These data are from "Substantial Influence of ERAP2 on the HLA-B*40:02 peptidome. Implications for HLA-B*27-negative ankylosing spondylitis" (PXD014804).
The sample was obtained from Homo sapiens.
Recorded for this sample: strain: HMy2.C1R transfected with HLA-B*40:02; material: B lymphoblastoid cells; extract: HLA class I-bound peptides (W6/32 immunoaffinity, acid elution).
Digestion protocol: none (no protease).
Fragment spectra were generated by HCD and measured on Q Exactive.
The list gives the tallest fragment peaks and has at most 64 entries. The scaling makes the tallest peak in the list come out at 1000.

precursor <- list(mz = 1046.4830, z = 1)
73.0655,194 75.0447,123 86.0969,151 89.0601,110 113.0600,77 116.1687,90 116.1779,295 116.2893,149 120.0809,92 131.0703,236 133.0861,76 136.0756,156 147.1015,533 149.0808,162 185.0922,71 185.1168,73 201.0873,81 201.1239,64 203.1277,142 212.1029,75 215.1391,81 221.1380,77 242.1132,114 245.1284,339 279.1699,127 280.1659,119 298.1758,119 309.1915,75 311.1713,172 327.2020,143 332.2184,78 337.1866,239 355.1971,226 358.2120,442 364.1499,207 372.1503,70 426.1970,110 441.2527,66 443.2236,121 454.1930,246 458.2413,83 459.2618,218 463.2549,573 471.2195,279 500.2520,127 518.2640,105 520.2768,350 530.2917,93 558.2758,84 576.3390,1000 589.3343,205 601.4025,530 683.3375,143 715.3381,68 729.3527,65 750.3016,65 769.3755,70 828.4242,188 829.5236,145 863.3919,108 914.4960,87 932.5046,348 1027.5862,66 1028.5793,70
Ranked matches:
* AEYYGPSLF (confidence 0.99)
Modifications: none | Monoisotopic mass: 1045.4757 Da | Explained intensity: 18% | Bond coverage: 5 of 8 | Protein match: E3 ubiquitin-protein ligase HUWE1 (HUWE1, Q7Z6Z7) | Neutral mass: 1045.476 Da
Explained peaks:
m/z 463.2549: y4
m/z 520.2768: y5
m/z 364.1499: b3
m/z 136.0756: imm. Y
m/z 86.0969: imm. L/I
m/z 683.3375: y6
m/z 279.1699: y2
m/z 863.3919: b8-18
m/z 120.0809: imm. F
m/z 201.0873: b2
m/z 750.3016: b7-18
Further peaks fit a co-eluting peptide: GEANVPFITV [z=1] - y3 332.2184, b4 372.1503, b5 471.2195, y5 576.3390, b7 715.3381, b8 828.4242